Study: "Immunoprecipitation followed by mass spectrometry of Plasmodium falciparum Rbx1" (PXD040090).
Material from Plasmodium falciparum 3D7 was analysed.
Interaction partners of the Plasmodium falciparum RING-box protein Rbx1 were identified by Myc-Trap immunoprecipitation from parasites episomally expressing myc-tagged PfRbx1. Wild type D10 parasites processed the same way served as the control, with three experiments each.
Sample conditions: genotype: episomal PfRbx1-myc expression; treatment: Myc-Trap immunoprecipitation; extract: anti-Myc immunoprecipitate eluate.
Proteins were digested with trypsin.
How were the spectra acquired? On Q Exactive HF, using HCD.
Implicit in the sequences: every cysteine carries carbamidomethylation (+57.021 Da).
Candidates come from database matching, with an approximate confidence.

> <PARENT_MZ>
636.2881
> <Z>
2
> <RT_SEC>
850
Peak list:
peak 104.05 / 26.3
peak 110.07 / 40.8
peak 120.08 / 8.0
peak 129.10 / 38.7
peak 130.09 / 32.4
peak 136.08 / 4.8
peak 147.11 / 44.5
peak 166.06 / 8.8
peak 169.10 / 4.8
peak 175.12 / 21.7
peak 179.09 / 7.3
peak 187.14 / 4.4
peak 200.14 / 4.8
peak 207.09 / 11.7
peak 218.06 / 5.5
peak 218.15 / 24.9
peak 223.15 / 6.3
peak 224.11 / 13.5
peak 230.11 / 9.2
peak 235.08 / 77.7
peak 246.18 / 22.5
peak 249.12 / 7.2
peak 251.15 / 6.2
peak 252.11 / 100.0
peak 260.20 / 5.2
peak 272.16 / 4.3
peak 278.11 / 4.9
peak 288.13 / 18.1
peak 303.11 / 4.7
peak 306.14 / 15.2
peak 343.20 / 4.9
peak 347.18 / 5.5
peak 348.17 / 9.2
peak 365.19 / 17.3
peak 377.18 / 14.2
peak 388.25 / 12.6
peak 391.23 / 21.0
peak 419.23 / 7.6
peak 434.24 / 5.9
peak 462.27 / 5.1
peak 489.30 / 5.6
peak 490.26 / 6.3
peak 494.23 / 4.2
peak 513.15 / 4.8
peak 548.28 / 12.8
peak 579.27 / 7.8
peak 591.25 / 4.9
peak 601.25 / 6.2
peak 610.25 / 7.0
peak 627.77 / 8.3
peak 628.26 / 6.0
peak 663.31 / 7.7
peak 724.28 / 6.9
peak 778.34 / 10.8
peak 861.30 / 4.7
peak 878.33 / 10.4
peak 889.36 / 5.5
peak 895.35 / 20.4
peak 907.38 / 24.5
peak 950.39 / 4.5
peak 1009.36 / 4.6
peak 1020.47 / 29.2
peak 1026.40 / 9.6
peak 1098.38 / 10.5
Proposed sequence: NHLEDDNGMVK
Probability correct: 99%
Could also be: -
Monoisotopic mass: 1270.5612 Da | Precursor mass error: +0.4 ppm | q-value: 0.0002 | Source protein: AP2 domain transcription factor AP2-I (PF3D7_1007700, Q8IJW6) | Organism: Plasmodium falciparum | Neutral mass: 1270.562 Da | Order not shown by the fragments: none
Interpreted peaks:
| m/z | ion |
|---|---|
| 104.05 | imm. M |
| 110.07 | imm. H |
| 129.10 | y1-H2O |
| 130.09 | y1-NH3 |
| 147.11 | y1 |
| 223.15 | HL-CO internal |
| 224.11 | a2 |
| 235.08 | b2-NH3 |
| 246.18 | y2 |
| 251.15 | HL internal |
| 252.11 | b2 |
| 303.11 | NGM internal |
| 347.18 | b3-H2O |
| 348.17 | b3-NH3 |
| 365.19 | b3 |
| 434.24 | y4 |
| 494.23 | b4 |
| 548.28 | y5 |
| 579.27 | y10^2 |
| 591.25 | b5-H2O |
| 627.77 | prec-NH3^2 |
| 663.31 | y6 |
| 778.34 | y7 |
| 878.33 | b8-NH3 |
| 889.36 | y8-H2O |
| 895.35 | b8 |
| 907.38 | y8 |
| 1009.36 | b9-NH3 |
| 1020.47 | y9 |
| 1026.40 | b9 |